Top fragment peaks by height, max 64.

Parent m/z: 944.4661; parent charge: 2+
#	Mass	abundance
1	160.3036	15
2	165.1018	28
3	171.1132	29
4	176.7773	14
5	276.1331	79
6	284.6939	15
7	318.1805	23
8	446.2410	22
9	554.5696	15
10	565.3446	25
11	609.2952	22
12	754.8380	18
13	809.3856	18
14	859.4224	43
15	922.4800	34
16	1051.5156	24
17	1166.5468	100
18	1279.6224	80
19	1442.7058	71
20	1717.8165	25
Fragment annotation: 1166.5468: y9, 1279.6224: y10, 276.1331: internal FQ, 1442.7058: y11, 859.4224: y13++, 922.4800: y7, 171.1132: b2, 565.3446: y4, 1717.8165: y13, 1051.5156: y8, 318.1805: b3, 446.2410: b4, 609.2952: b5
Potential peptides:
#1 AVFQYIDENQDRYVK [firm]
Mods: none | Elemental formula: C85H126N22O27 | Error: +0.7 ppm | Bonds covered: 8 of 14 | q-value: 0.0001 | Protein's organism: Mus musculus

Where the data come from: Species sampled: Mus musculus. Proteolysis was carried out with trypsin. How were the spectra acquired? On Orbitrap Exploris 480, using HCD.